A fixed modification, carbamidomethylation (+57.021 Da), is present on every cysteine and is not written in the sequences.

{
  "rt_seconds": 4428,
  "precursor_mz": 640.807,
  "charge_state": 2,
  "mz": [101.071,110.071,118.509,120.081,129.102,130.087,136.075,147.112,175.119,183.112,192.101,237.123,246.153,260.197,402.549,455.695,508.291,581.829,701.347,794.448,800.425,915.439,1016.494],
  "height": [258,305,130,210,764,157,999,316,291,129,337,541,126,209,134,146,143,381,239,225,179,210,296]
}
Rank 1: YTTDVYYDIK
Confidence: confident
Modifications: none
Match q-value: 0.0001
Precursor neutral mass: 1279.599 Da
Residues whose order the peaks leave open: Y1-T2, Y6-D8
Matched peaks: 129.10 (y1-18), 130.09 (y1-17), 136.08 (immonium Y), 147.11 (y1), 237.12 (a2), 260.20 (y2), 701.35 (y5), 800.43 (y6), 915.44 (y7), 1016.49 (y8)

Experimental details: Taxon: Bacillus atrophaeus ATCC 9372. Digestion was done with trypsin. For these measurements the instrument was Q Exactive HF.